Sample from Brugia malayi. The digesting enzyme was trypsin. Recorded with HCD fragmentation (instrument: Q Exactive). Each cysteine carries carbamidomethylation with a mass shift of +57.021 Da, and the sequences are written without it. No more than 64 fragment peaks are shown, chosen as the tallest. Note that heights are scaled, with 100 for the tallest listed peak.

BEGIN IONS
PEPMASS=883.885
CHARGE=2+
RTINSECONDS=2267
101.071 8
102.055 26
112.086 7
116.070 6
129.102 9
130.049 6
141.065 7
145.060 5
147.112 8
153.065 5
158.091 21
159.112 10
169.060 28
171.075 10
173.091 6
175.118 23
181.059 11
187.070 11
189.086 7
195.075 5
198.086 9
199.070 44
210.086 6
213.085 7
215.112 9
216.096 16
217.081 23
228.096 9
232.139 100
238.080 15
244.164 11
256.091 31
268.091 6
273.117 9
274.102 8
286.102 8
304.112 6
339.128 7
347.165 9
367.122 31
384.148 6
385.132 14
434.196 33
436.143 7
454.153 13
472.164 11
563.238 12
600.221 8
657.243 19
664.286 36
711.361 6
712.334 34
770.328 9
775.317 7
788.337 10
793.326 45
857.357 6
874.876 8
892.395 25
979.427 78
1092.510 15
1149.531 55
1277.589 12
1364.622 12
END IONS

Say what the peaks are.
175.118 (y1 +R), 232.139 (y2 +G), 347.165 (y3 +D), 434.196 (y4 +S), 563.238 (y5 +E), 664.286 (y6 +T), 793.326 (y7 +E), 892.395 (y8 +V), 979.427 (y9 +S), 1092.510 (y10 +L), 1149.531 (y11 +G), 1277.589 (y12 +Q), 1364.622 (y13 +S), 187.070 (b2 +EG), 274.102 (b3 +S), 788.337 (b8), 158.091 (y1-NH3), 215.112 (y2-NH3), 775.317 (y7-H2O), 169.060 (b2-H2O), 256.091 (b3-H2O), 385.132 (b4-H2O), 472.164 (b5-H2O), 600.221 (b6-H2O), 657.243 (b7-H2O), 770.328 (b8-H2O), 857.357 (b9-H2O), 102.055 (a1), 874.876 (precursor-H2O 2+), 145.060 (internal GS), 189.086 (internal SE-CO), 198.086 (internal SQ-H2O), 199.070 (internal SE-H2O), 216.096 (internal SQ), 217.081 (internal SE), 273.117 (internal SQG), 286.102 (internal SES-H2O), 304.112 (internal SES), 101.071 (immonium Q), 112.086 (immonium R-NH3)

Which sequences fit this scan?
EGSESQGLSVETESDGR, 0.99

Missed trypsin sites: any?
No.

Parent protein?
C2H2-type domain-containing protein (Bm17841, A0A4E9FQW8), residues 165 to 181; number of other genes with the same peptide: 2.